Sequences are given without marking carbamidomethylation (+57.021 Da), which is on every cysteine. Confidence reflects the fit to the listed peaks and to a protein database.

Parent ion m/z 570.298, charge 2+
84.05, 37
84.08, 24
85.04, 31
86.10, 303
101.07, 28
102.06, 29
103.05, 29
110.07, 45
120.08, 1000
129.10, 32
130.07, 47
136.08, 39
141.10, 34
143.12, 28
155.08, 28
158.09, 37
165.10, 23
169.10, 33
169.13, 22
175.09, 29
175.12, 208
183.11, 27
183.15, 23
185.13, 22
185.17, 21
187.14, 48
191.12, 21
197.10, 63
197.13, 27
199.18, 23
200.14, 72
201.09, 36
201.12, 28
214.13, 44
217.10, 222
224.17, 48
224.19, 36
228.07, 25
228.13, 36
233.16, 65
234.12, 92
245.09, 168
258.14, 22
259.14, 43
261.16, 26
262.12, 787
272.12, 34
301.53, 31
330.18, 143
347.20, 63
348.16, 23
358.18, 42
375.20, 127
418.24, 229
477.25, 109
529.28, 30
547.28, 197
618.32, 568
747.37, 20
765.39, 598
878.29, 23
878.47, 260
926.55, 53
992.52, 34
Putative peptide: FNLFAEAATR
P(correct): 99%
Calculated mass: 1138.5771 Da | Matched intensity: 79% | Backbone bonds with an ion: 8 of 9 | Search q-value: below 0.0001 | Measured neutral mass: 1138.581 Da | Stretches of unproven order: A8-T9
What each peak is:
y(1): 175.12
y(3): 347.20
y(4): 418.24
y(5): 547.28
y(6): 618.32
y(7): 765.39
y(8): 878.47
y(9): 992.52
b(2): 262.12
b(3): 375.20
y(1)-NH3: 158.09
y(2)-NH3: 259.14
y(3)-NH3: 330.18
y(5)-H2O: 529.28
b(2)-NH3: 245.09
b(3)-NH3: 358.18
a(2): 234.12
internal NL-CO: 200.14
internal AE: 201.09
internal NL: 228.13
internal LF-CO: 233.16
internal LF: 261.16
internal AEA: 272.12
internal FAE: 348.16
immonium E-H2O: 84.05
immonium L/I: 86.10
immonium E: 102.06
immonium F: 120.08

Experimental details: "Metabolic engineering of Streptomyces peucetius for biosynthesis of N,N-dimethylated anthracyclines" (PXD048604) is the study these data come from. Material from Streptomyces peucetius subsp. caesius was analysed. The digest was prepared with trypsin. For these measurements the instrument was Q Exactive HF and fragmentation was done by HCD.